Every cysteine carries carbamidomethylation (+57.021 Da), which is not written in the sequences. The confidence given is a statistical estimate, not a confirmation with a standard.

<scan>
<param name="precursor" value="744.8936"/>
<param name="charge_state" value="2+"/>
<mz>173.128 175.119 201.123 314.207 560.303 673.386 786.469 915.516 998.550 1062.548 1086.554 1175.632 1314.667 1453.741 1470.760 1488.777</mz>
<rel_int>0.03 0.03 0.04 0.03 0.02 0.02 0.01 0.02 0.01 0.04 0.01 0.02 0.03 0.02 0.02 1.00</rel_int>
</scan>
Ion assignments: nothing assigned
Candidate: unidentified
Measured neutral mass: 1487.773 Da

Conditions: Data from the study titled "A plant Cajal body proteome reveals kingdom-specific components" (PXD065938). The sample was taken from Nicotiana benthamiana. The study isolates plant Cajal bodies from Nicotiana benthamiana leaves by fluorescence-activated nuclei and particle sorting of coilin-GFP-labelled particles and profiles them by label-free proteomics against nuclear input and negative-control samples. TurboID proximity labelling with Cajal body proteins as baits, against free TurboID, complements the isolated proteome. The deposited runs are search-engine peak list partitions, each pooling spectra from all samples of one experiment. Conditions of this sample: material: leaf nuclear fractions and isolated Cajal bodies; extract: fluorescence-activated sorted nuclei and particles, crosslink reversed; method: label-free, Orbitrap Exploris 480, top20 HCD; pooled peak list. The protease here was trypsin. Processing: isotope clusters collapsed and converted to charge 1; other peaks left as measured.